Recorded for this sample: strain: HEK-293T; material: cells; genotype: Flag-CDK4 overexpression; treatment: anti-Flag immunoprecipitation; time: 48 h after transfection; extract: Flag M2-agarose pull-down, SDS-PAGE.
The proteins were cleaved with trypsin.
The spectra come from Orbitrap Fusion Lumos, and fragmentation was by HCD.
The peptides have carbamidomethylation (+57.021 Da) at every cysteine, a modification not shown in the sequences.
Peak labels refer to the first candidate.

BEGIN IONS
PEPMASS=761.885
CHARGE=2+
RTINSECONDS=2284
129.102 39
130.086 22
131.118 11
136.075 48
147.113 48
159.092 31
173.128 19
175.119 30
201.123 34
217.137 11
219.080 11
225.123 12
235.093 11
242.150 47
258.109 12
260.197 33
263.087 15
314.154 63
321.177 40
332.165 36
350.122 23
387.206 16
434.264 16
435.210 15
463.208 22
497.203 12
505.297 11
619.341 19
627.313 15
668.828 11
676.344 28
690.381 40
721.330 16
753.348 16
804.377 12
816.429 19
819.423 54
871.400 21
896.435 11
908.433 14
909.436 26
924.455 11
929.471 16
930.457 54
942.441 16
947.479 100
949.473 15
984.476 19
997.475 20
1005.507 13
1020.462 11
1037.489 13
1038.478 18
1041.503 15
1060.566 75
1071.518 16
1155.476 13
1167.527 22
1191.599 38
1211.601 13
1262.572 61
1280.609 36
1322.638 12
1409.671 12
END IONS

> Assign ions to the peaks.
y(1) +K at 147.113, y(3) +SS at 321.177, y(4) +I at 434.264, y(5) +A at 505.297, y(6) +N at 619.341, y(7) +A at 690.381, y(8) +E at 819.423, y(9) +Q at 947.479, y(10) +I at 1060.566, y(11) +M at 1191.599, y(12) +M at 1322.638, y(13) +S at 1409.671, b(2) +LS at 201.123, b(3) +M at 332.165, b(4) +M at 463.208, y(1)-H2O at 129.102, y(1)-NH3 at 130.086, y(9)-H2O at 929.471, y(9)-NH3 at 930.457, b(3)-H2O at 314.154, a(2) at 173.128, a(4) at 435.210, int(SM) at 219.080, int(MM-CO) at 235.093, int(IQ) at 242.150, int(QE) at 258.109, int(MM) at 263.087, int(SMM) at 350.122

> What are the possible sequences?
LSMMIQEANAISSK (prob. 0.99)